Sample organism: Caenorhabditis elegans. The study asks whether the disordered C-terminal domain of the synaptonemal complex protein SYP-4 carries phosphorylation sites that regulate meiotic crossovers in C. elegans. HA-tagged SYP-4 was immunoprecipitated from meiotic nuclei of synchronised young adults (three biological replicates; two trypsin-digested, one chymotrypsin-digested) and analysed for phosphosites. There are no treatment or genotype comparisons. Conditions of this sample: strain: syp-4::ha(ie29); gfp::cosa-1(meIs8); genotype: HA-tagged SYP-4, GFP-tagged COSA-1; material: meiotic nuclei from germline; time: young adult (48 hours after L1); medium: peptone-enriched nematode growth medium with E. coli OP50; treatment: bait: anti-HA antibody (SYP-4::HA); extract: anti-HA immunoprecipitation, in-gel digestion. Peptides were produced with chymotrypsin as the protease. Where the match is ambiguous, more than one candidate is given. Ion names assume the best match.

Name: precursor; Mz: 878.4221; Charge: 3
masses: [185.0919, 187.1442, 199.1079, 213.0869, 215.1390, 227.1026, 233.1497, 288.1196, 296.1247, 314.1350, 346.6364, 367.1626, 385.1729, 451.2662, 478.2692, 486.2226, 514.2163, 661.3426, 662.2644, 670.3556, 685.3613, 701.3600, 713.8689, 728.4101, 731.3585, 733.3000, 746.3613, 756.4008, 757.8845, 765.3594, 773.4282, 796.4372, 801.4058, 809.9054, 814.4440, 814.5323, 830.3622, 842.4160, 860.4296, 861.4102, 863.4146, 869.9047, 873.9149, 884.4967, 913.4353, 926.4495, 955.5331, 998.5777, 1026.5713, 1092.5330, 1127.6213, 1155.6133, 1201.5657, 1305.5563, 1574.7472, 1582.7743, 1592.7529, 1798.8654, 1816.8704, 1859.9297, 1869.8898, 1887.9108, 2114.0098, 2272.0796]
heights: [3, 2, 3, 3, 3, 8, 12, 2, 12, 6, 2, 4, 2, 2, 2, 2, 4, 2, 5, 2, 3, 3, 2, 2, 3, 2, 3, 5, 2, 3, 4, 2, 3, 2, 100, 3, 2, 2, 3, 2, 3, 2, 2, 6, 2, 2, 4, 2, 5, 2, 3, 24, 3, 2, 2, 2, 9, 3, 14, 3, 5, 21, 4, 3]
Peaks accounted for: 233.1497 (y2+ +TL) | 746.3613 (y7+) | 685.3613 (b6+) | 756.4008 (b7+ +A) | 884.4967 (b8+ +K) | 955.5331 (b9+ +A) | 478.2692 (b9++) | 1026.5713 (b10+ +A) | 1155.6133 (b11+ +E) | 670.3556 (b13++ +PS) | 713.8689 (b14++ +S) | 1816.8704 (b18+) | 1887.9108 (b19+ +A) | 2114.0098 (b21+ +PE) | 2272.0796 (b23+ +SA) | 215.1390 (y2-H2O+) | 661.3426 (b13-H2O++) | 1582.7743 (b16-H2O+) | 842.4160 (b17-H2O++) | 1798.8654 (b18-H2O+) | 1869.8898 (b19-H2O+) | 728.4101 (a7+) | 998.5777 (a10+) | 1127.6213 (a11+) | 288.1196 (TDA internal) | 296.1247 (EPS-H2O internal) | 314.1350 (EPS internal) | 385.1729 (AEPS internal) | 514.2163 (PESAE internal)
What it could be:
1. ARKEEAAKAAEPSSSSTDAPESAETL: 99%
Mods: none | Formula: C107H177N31O46 | Calculated mass: 2632.2464 Da | Backbone bonds with an ion: 13 of 25 | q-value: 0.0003 | Neutral mass: 2632.244 Da